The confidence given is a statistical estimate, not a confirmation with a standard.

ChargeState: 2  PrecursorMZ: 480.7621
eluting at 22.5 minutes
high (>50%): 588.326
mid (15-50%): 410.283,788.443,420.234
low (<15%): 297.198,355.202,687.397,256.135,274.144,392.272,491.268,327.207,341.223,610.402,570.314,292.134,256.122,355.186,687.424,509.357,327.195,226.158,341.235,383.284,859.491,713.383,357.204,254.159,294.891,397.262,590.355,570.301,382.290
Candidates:
  TATVPAKLC(cam) (99%)
Calculated monoisotopic mass: 959.5110 Da
Backbone bonds with an ion: 7 of 8
Precursor neutral mass: 959.510 Da
Termini: one end was not made by the enzyme
Order taken from the database: L8-C9
Labelled peaks: 292.13 y2 +LC(cam), 420.23 y3 +K, 491.27 y4 +A, 588.33 y5 +P, 687.40 y6 +V, 788.44 y7 +T, 859.49 y8 +A, 274.14 b3 +TAT, 256.14 b3-H2O, 355.20 b4-H2O, 297.20 int. PAK, 410.28 int. PAKL

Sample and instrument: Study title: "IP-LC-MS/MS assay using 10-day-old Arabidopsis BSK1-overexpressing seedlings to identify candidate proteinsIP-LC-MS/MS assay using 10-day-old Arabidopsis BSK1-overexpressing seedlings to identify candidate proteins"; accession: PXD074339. In terms of species, the sample is from Arabidopsis thaliana. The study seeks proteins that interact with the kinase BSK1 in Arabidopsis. Conditions of this sample: material: seedlings; time: 10 days; extract: anti-GFP immunoprecipitation. Proteolysis was carried out with trypsin. These are CID spectra acquired on timsTOF Pro.